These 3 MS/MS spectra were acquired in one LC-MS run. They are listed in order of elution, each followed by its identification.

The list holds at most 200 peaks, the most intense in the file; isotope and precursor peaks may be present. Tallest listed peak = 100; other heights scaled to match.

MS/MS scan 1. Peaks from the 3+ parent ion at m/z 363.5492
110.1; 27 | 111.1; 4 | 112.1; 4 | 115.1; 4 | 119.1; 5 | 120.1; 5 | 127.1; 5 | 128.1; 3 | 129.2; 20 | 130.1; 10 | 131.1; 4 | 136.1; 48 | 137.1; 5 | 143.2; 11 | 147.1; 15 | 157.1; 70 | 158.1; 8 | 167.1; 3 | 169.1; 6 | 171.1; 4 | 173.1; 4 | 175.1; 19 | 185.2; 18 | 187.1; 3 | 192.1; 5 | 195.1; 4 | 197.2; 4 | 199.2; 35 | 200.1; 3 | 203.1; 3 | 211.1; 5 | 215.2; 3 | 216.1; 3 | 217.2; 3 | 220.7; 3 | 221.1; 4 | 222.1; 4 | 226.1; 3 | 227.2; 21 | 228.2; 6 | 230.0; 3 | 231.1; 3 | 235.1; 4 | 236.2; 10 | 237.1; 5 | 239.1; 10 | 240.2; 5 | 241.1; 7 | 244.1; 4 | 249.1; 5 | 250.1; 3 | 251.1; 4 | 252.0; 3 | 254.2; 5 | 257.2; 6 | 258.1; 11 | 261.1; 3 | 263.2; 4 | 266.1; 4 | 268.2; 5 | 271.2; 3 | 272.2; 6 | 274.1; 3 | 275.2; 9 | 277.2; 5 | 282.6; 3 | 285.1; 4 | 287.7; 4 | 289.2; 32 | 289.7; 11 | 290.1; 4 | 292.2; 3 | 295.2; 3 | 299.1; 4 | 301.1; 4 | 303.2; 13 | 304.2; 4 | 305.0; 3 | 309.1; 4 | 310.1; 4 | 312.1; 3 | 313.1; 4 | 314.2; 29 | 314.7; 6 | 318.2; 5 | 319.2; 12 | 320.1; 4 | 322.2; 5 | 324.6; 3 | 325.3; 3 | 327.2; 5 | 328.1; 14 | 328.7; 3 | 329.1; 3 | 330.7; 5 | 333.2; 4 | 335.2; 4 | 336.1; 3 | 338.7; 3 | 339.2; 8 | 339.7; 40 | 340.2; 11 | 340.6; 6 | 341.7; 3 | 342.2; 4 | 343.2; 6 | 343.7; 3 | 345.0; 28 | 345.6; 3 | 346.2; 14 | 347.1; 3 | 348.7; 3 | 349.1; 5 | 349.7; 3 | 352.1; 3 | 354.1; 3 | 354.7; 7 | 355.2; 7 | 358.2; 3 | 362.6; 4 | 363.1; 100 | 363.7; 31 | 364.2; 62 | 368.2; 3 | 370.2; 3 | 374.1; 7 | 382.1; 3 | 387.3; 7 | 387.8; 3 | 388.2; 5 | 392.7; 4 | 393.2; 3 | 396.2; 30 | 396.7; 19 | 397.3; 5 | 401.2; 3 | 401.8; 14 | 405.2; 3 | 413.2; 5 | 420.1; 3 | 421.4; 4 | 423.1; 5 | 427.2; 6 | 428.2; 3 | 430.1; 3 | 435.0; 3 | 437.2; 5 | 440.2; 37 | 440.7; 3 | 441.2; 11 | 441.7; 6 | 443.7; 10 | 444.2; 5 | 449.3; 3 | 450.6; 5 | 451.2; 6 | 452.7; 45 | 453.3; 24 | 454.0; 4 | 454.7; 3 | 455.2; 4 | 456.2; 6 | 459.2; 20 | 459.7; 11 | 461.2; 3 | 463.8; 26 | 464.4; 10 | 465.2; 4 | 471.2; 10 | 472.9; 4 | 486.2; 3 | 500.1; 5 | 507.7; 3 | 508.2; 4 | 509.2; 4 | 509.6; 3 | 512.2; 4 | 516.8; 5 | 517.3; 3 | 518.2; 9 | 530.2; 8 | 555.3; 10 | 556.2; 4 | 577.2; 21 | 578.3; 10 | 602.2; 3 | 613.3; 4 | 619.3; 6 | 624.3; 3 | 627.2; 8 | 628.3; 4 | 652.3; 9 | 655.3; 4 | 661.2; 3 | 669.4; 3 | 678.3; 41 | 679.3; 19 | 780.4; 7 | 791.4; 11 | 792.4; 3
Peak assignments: 175.1: y1; 303.2: y2; 440.2: y3; 577.2: y4; 289.2: y4^2+; 678.3: y5; 339.7: y5^2+; 791.4: y6; 396.2: y6^2+; 452.7: y7^2+; 185.2: b2; 157.1: a2 or y1-H2O; 110.1: immonium H; 578.3: y4 13C; 679.3: y5 13C; 792.4: y6 13C
Sequence: ALLLTHHQR
Confidence: confident, 99%
Also possible: none found
Mods: none
Monoisotopic mass: 1087.6251 Da
Observed mass: 1087.626 Da

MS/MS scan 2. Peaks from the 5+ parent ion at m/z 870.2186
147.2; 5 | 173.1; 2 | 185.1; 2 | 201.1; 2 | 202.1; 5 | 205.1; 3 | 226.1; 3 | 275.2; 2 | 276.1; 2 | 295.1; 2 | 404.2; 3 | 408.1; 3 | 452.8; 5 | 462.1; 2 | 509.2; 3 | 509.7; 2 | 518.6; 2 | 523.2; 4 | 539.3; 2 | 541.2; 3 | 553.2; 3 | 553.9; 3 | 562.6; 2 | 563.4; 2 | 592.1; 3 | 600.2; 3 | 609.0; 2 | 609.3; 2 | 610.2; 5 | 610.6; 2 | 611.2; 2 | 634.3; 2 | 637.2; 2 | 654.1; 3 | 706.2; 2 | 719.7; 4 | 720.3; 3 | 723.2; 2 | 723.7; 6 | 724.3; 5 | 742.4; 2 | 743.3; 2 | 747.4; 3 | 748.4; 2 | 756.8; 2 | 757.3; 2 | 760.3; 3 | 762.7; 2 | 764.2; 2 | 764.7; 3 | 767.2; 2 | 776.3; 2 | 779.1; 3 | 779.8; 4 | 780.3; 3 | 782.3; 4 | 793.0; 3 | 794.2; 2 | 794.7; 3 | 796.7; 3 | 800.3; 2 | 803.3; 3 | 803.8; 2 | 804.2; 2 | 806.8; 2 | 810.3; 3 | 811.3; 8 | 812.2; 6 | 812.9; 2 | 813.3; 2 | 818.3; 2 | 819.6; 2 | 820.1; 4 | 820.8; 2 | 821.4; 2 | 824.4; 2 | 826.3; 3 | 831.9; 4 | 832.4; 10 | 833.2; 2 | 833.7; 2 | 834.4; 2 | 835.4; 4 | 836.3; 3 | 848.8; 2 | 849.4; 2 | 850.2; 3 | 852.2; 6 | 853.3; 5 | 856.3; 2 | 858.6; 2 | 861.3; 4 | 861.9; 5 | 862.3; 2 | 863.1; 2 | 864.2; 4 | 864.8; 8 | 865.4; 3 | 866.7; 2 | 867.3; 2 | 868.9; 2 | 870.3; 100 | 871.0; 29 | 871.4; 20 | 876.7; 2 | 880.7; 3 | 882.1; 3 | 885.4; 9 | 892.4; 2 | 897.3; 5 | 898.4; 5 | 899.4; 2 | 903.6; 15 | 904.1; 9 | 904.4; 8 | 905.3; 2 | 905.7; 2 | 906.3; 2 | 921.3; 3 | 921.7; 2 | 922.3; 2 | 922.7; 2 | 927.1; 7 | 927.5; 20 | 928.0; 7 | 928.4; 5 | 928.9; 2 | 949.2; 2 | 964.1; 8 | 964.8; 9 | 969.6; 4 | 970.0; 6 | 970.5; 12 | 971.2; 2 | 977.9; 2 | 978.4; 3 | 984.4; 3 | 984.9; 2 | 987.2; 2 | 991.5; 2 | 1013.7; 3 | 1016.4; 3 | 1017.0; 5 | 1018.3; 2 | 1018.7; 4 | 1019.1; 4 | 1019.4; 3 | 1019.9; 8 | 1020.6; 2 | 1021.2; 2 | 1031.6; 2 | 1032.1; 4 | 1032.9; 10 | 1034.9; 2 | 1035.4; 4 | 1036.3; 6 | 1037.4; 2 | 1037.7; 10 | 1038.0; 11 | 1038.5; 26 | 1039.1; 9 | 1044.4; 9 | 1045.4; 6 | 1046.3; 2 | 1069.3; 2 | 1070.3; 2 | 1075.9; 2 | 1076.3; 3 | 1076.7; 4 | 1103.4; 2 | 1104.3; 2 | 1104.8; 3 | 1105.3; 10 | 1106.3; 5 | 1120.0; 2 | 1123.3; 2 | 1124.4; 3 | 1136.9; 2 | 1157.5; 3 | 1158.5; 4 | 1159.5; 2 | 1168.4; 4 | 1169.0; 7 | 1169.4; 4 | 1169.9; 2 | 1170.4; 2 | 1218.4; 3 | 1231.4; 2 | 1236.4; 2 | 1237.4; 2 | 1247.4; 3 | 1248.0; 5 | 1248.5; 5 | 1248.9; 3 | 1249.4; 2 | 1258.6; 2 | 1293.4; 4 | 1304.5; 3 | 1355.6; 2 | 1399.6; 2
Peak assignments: 147.2: y1; 275.2: y3; 404.2: y4; 541.2: y5; 782.3: y7; 897.3: y8; 1044.4: y9; 1157.5: y10; 1399.6: y12; 1120.0: y19^2+; 832.4: y22^3+; 903.6: y24^3+; 1038.0: y28^3+; 202.1: b2; 462.1: b4; 609.3: b5; 724.3: b6; 811.3: b7; 1036.3: b9; 1236.4: b11; 1293.4: b12; 201.1: y2-NH3; 185.1: b2-NH3; 706.2: b6-H2O; 927.5: y25^3+ or b17^2+; 1037.4: b9 13C; 1045.4: y9 13C; 1237.4: b11 13C
Sequence: SNPYM(+15.99)DSPQSIGFQATISAPHM(+15.99)HAYALELLFDQLHEGAK
Confidence: confident, 99%
Also possible: none found
Mods: oxidation on M5 and oxidation on M22
Monoisotopic mass: 4346.0412 Da
Observed mass: 4346.057 Da

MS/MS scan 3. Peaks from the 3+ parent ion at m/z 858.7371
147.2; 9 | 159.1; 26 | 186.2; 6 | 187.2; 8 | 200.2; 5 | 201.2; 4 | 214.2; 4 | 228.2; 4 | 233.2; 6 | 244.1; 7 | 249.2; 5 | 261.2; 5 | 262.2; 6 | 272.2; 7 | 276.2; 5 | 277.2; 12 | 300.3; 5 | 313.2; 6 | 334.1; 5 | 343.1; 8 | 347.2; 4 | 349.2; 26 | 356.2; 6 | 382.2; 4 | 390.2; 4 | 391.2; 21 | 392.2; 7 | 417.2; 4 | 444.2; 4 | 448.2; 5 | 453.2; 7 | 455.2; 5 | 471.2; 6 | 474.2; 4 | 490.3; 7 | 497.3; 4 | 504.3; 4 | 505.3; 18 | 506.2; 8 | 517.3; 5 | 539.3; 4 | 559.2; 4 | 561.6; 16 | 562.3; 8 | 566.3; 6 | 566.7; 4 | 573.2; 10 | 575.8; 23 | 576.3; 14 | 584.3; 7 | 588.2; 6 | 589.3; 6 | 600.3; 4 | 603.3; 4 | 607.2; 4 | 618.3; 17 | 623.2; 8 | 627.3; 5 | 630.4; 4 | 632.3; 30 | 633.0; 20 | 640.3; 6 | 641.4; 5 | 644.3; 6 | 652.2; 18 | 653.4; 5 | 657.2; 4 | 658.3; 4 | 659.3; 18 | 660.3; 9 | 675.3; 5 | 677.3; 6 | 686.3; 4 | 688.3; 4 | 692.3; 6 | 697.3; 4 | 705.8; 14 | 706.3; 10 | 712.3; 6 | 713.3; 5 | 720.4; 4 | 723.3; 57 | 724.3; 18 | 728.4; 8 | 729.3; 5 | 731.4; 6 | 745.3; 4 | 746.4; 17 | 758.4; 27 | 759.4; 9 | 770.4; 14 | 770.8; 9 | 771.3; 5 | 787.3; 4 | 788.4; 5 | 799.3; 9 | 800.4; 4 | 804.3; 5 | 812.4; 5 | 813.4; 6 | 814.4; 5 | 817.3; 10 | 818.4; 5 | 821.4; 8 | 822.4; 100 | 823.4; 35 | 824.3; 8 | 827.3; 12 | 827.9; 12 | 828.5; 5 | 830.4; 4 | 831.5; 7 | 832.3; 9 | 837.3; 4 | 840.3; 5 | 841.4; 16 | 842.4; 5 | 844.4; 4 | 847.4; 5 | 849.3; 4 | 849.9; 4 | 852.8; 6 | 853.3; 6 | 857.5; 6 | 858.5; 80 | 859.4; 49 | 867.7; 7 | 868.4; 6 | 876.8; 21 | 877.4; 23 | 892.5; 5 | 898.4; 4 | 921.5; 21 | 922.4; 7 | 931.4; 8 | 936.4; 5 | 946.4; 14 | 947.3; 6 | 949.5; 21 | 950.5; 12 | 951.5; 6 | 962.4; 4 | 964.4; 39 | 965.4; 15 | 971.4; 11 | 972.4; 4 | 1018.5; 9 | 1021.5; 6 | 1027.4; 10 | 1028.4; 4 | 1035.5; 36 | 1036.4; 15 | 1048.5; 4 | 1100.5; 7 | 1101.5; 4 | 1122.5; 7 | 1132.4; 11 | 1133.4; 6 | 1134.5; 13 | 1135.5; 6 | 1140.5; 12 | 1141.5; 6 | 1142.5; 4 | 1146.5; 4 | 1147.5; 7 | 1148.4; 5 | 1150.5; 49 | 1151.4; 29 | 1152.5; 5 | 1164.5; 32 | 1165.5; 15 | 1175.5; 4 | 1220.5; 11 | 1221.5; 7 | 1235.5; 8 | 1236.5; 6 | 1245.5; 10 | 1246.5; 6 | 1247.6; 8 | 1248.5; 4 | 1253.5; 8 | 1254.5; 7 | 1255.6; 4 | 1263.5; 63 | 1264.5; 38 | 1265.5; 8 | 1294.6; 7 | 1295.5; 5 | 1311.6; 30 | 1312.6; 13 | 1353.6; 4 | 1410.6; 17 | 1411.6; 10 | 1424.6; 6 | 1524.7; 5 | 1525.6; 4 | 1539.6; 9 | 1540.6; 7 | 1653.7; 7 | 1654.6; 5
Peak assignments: 147.2: y1; 262.2: y2; 349.2: y3; 448.2: y4; 505.3: y5; 652.2: y6; 723.3: y7; 822.4: y8; 921.5: y9; 1035.5: y10; 1164.5: y11; 1311.6: y12; 1424.6: y13; 758.4: y19^3+; 573.2: b5; 817.3: b7; 964.4: b8; 1150.5: b9; 575.8: b9^2+; 1263.5: b10; 632.3: b10^2+; 1410.6: b11; 705.8: b11^2+; 1539.6: b12; 770.4: b12^2+; 1653.7: b13; 827.3: b13^2+; 876.8: b14^2+; 1018.5: y10-NH3; 799.3: b7-H2O; 946.4: b8-H2O; 1132.4: b9-H2O; 1245.5: b10-H2O; 159.1: immonium W; 506.2: y5 13C; 653.4: y6 13C; 724.3: y7 13C; 800.4: b7-H2O 13C; 823.4: y8 13C; 922.4: y9 13C; 947.3: b8-H2O 13C; 965.4: b8 13C; 1036.4: y10 13C; 1151.4: b9 13C; 1165.5: y11 13C; 1246.5: b10-H2O 13C; 1264.5: b10 13C; 1312.6: y12 13C; 1411.6: b11 13C; 1540.6: b12 13C; 1654.6: b13 13C
Sequence: EGDDRPFFWLFENVVAM(+15.99)GVSDK
Confidence: confident, 99%
Also possible: none found
Mods: oxidation on M17
Monoisotopic mass: 2573.1897 Da
Observed mass: 2573.189 Da

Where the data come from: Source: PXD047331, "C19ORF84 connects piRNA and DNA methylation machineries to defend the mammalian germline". The sample analysed here came from Mus musculus. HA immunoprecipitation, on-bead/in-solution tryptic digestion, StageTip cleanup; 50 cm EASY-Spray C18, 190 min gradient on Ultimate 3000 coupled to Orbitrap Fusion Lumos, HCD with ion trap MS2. The digestion used trypsin. Fragment spectra were generated by HCD and measured on Orbitrap Fusion Lumos. The fragment scans are low resolution (about ±0.5 m/z).